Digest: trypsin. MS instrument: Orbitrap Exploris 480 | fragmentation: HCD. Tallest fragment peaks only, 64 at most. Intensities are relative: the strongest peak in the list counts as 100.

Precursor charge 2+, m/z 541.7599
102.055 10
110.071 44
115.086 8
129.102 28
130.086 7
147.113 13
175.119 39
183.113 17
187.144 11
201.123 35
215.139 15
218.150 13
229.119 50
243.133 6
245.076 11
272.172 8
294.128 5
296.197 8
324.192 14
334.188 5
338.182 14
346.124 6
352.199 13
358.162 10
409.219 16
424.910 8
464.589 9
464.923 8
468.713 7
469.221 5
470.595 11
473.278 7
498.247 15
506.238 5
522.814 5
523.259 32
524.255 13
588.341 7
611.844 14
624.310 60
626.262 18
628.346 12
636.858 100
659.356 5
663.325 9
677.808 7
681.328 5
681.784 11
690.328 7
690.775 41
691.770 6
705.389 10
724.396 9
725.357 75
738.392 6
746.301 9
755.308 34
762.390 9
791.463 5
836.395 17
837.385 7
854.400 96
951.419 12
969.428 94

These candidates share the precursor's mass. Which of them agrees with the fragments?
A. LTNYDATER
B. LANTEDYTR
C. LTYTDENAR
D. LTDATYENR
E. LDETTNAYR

LDETTNAYR (E). Matched b and y ions stand at 3 for A, 2 for B, 3 for C, 3 for D and 10 for E.

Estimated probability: 99%
Fragment annotation:
- y7, 854.400
- y8, 969.428
- y6, 725.357
- y5, 624.310
- b2, 229.119
- y1, 175.119
- a2, 201.123
- y4, 523.259
- y7-H2O, 836.395
- y3, 409.219
- y2, 338.182
- y8-H2O, 951.419
- int DE, 245.076
- b3, 358.162
- imm(E), 102.055
- int DET, 346.124
- y4-NH3, 506.238